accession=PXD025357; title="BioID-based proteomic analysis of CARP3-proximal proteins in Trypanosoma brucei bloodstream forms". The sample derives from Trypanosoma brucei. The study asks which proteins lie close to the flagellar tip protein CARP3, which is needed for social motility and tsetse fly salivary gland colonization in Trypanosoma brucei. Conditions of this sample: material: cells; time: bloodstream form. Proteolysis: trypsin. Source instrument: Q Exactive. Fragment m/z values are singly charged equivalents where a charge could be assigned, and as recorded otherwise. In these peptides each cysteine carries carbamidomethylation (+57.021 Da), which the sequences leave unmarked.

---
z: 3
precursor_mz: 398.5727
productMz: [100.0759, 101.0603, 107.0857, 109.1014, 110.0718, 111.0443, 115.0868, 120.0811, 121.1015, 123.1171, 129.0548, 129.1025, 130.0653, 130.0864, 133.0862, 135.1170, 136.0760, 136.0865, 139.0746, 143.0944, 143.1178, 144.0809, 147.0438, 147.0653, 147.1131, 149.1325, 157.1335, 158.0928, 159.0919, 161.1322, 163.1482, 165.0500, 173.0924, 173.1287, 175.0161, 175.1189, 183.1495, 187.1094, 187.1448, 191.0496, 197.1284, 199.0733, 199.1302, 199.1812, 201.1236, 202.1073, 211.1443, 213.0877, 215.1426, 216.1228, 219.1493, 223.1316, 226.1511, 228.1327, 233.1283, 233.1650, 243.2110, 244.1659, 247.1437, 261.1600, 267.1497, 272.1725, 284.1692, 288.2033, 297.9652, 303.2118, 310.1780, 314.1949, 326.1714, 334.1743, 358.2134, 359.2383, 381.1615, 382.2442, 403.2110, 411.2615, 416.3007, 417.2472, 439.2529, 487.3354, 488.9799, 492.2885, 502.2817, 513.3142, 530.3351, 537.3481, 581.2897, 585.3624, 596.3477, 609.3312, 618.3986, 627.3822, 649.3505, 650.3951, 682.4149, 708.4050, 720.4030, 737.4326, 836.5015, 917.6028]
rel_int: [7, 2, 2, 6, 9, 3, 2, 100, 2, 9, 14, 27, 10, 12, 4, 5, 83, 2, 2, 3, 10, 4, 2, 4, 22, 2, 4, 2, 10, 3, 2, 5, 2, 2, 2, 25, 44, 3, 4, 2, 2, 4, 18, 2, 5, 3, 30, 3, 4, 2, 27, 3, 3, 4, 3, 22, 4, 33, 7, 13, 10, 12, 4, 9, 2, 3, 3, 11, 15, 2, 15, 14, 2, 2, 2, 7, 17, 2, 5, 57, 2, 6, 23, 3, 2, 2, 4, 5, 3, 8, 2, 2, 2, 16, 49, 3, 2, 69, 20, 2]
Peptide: PLFVSYALRK
Probability correct: 0.99
Chemical formula: C58H92N14O13
Theoretical neutral mass: 1192.6968 Da
Cleavages seen: 8 of 9
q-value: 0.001
Source protein: Polyadenylate-binding protein (Tb09.211.2150, Q38DU2)
Position in protein: 359-368
Neutral mass: 1192.696 Da
Explained peaks: {"F immonium": 120.08, "y1-18": 129.10, "y1-17": 130.09, "Y immonium": 136.08, "y1": 147.11, "a2": 183.15, "internal VS": 187.11, "b2": 211.14, "internal FV-28": 219.15, "internal LF-28": 233.17, "internal FV": 247.14, "internal LF": 261.16, "y2": 303.21, "internal FVS": 334.17, "b3": 358.21, "y3": 416.30, "y4": 487.34, "y8^2": 492.29, "y5": 650.40, "y6-17": 720.40, "y6": 737.43, "y7": 836.50}